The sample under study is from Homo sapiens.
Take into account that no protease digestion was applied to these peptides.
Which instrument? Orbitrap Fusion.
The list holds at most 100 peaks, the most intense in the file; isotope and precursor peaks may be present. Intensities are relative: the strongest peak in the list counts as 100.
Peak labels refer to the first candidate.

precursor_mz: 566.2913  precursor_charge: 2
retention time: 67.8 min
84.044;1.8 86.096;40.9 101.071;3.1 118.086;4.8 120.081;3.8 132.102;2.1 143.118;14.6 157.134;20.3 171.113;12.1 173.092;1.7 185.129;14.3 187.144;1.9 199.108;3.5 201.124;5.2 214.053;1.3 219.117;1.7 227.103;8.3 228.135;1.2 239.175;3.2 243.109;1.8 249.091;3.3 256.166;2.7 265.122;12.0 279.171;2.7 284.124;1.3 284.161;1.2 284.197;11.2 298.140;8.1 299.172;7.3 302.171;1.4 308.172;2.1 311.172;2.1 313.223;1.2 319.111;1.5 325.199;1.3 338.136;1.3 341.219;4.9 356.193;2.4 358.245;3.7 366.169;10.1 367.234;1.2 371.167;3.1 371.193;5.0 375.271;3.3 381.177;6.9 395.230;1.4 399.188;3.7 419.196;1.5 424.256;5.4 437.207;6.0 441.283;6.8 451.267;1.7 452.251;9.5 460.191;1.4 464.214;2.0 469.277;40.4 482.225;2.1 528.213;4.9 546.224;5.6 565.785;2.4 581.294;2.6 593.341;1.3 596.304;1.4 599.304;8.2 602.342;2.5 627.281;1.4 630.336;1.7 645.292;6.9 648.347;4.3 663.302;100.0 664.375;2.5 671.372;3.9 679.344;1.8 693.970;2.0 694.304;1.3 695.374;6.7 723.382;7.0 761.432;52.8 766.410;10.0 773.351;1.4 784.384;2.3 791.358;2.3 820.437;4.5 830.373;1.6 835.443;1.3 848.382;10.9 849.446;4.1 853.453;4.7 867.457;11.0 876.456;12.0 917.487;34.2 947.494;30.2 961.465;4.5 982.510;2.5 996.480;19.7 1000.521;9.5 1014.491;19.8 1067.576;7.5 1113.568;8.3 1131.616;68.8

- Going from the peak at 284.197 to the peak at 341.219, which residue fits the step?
  The peaks are 57.022 apart, matching glycine (G) with residue mass 57.021.

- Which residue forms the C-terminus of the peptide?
  That is valine (V).

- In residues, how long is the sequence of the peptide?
  A total of 11 residues.

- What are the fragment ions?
  84.044 imm E-H2O
86.096 imm L/I
101.071 imm Q
118.086 y_1
143.118 a_2
171.113 b_2
173.092 int(AT)
199.108 int(PE-CO)
201.124 y_2-CH4SO
227.103 int(PE)
249.091 int(TM[+15.9949])
265.122 y_2
284.197 b_3
298.140 int(PEA)
299.172 int(LGQ)
302.171 y_3-CH4SO
313.223 a_4
341.219 b_4
366.169 y_3
399.188 int(PEAT)
419.196 y_4-H2O
437.207 y_4
441.283 a_5
451.267 b_5-H2O
452.251 b_5-NH3
469.277 b_5
546.224 int(PEATM[+15.9949])
599.304 y_6-CH4SO
645.292 y_6-H2O
663.302 y_6
695.374 b_7
766.410 b_8
773.351 y_7-H2O
784.384 y_8-CH4SO
791.358 y_7
830.373 y_8-H2O
848.382 y_8
849.446 b_9-H2O
867.457 b_9
961.465 y_9
996.480 b_10-H2O
1014.491 b_10

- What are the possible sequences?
  GLLGQPEATM[+15.9949]V
Assignment confidence: very strong
Close rivals: none
Apparently also in the isolation window: ALADPARASFL, 2+, precursor 566.31. Ions: y_1 132.102, b_2 185.129, b_3 256.166, y_2 279.171, b_4 371.193, y_5 593.341, y_6 664.375, y_7 761.432, b_9 853.453, y_8 876.456, y_9 947.494, b_10 1000.521